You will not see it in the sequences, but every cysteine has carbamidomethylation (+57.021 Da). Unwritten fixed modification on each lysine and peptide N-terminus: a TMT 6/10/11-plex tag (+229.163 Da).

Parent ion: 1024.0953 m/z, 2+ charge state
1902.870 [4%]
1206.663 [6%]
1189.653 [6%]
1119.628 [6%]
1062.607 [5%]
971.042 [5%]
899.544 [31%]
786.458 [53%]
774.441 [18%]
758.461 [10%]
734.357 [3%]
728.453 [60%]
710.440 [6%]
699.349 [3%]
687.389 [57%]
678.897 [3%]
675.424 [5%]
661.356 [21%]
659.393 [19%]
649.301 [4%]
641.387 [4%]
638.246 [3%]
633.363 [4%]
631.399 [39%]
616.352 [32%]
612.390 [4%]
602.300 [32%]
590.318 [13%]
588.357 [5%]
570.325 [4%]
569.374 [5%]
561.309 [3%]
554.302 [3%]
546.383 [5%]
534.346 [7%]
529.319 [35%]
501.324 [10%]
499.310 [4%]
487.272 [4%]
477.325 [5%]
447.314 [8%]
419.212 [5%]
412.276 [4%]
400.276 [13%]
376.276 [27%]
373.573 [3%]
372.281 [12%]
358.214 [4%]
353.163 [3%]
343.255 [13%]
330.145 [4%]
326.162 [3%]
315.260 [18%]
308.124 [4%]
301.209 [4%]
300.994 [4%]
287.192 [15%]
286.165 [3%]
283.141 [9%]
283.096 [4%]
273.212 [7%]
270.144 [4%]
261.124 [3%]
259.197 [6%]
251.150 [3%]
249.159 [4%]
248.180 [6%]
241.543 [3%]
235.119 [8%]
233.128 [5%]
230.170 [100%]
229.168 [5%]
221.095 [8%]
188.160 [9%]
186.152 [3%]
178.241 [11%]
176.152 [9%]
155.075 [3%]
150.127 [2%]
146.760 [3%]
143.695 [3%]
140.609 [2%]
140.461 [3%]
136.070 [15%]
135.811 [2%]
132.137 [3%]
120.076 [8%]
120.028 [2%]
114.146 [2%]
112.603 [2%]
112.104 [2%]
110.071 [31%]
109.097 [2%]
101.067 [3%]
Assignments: whole tag 230.170 | y5 728.453 | b5 687.389 | b6 786.458 | y4 631.399 | b3 529.319 | b4 616.352 | b7 899.544 | y1 376.276 | a5 659.393 | b1 287.192 | b2 400.276 | a2 372.281 | a3 501.324 | a6 758.461 | y3 534.346 | b10 1206.663 | a1 259.197 | y5-H2O 710.440 | b9 1119.628 | a4 588.357 | b8 1062.607 | y2 477.325 | YGS internal 308.124
Best hit: GLESAVIYGSLPPGTK - 99%
Molecular formula: C88[13C]8H157N19[15N]2O27
Theoretical neutral mass: 2046.1767 Da
Precursor mass error: -0.3 ppm
Explained intensity: 57%
Bonds covered: 15 of 15
Protein match: ATP-dependent RNA helicase SUPV3L1, mitochondrial (SUPV3L1, Q8IYB8)
Residues: 389-404
Organism: Homo sapiens
Measured neutral mass: 2046.176 Da
Residues the ladder does not order: none

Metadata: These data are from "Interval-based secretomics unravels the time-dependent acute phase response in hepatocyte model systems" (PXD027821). Species: Homo sapiens. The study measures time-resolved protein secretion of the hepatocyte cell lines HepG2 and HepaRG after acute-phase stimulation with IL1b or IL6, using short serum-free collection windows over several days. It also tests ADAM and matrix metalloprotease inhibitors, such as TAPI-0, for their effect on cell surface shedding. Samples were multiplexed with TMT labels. The sample: material: secretome (cell culture supernatant). enzyme=trypsin. The mass spectrometer used for acquisition was Q Exactive.